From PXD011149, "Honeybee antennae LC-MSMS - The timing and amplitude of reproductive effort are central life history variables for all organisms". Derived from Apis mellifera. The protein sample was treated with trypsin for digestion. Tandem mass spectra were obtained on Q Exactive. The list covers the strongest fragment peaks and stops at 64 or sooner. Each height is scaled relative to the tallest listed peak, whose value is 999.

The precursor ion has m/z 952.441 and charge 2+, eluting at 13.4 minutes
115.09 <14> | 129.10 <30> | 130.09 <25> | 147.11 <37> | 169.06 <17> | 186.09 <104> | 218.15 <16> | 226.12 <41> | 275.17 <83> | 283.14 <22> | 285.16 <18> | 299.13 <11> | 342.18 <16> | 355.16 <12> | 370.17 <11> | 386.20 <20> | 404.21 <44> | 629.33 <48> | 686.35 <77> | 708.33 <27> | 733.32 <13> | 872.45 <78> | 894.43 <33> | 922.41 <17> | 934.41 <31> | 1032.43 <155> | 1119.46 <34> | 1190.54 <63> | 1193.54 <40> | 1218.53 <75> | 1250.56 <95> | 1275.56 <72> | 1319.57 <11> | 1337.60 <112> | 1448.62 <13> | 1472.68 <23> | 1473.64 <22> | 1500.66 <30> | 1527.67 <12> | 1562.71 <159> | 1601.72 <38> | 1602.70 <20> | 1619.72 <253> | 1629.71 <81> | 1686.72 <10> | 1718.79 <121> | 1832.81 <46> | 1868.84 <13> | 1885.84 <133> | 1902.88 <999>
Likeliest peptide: ANVGPQSGPSDSVGPQEGAK + a sodium ion in place of a proton (+21.982 Da) (site open) (0.90)
Observed mass: 1902.867 Da
Ions assigned:
115.09 <14> (?) | 129.10 <30> (y1-18) | 130.09 <25> (y1-17) | 147.11 <37> (y1) | 169.06 <17> (b2-17) | 186.09 <104> (b2) | 218.15 <16> (y2) | 226.12 <41> (int. PQ) | 275.17 <83> (y3) | 283.14 <22> (int. GPQ) | 285.16 <18> (b3) | 299.13 <11> (?) | 342.18 <16> (b4) | 355.16 <12> (int. PQE) | 370.17 <11> (int. GPQS) | 386.20 <20> (y4-18) | 404.21 <44> (y4) | 629.33 <48> (y6) | 686.35 <77> (y7) | 708.33 <27> (?) | 733.32 <13> (y15^2+) | 872.45 <78> (y9) | 894.43 <33> (?) | 922.41 <17> (?) | 934.41 <31> (?) | 1032.43 <155> (b11) | 1119.46 <34> (b12) | 1190.54 <63> (a13) | 1193.54 <40> (y12) | 1218.53 <75> (b13) | 1250.56 <95> (y13) | 1275.56 <72> (b14) | 1319.57 <11> (y14-18) | 1337.60 <112> (y14) | 1448.62 <13> (y15-17) | 1472.68 <23> (a16) | 1473.64 <22> (?) | 1500.66 <30> (b16) | 1527.67 <12> (?) | 1562.71 <159> (y16) | 1601.72 <38> (y17-18) | 1602.70 <20> (y17-17) | 1619.72 <253> (y17) | 1629.71 <81> (b17) | 1686.72 <10> (b18) | 1718.79 <121> (y18) | 1832.81 <46> (y19) | 1868.84 <13> (?) | 1885.84 <133> (?) | 1902.88 <999> (?)